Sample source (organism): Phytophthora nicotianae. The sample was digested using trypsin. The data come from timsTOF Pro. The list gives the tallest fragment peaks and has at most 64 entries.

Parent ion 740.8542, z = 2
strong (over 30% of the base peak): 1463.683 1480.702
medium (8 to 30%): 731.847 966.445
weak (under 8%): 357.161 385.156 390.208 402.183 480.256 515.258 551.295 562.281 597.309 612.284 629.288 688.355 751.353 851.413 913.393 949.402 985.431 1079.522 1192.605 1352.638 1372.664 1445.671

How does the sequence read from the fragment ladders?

The precursor has m/z 740.8542 and charge 2+, which gives a neutral mass of 1479.694 Da.

y series, read from the C-terminus, starting from water plus a proton (19.018):
y 480.256: +461.238 = a gap (residues unknown)
y 551.295: +71.039 = A
y 688.355: +137.060 = H
y 851.413: +163.058 = Y
y 966.445: +115.032 = D
y 1079.522: +113.077 = L/I
y 1192.605: +113.083 = L/I
y 1352.638: +160.033 = C(+57.02)
From the final y ion to the full peptide (MH+): 128.06 = Q

b ladder (N-terminus first), start = proton (1.007):
b 402.183: +401.176 = a gap (residues unknown)
b 515.258: +113.075 = L/I

The steps fix QC[+57.0215]LLDYHA<461.238>, where a mass stands for residues that they leave open. Each L may be isoleucine.

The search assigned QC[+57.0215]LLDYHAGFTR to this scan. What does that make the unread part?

GFTR weighs 461.239, for the gap of 461.238.
Whole peptide: calculated 1479.693 Da, measured 1479.694.

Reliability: 99%
Fragment annotation: 385.156 [b3-NH3+], 402.183 [b3+], 480.256 [y4+], 515.258 [b4+], 551.295 [y5+], 612.284 [b5-H2O+], 688.355 [y6+], 731.847 [precursor-H2O++], 851.413 [y7+], 913.393 [b7-NH3+], 949.402 [y8-NH3+], 966.445 [y8+], 1079.522 [y9+], 1192.605 [y10+], 1352.638 [y11+], 1480.702 [precursor+]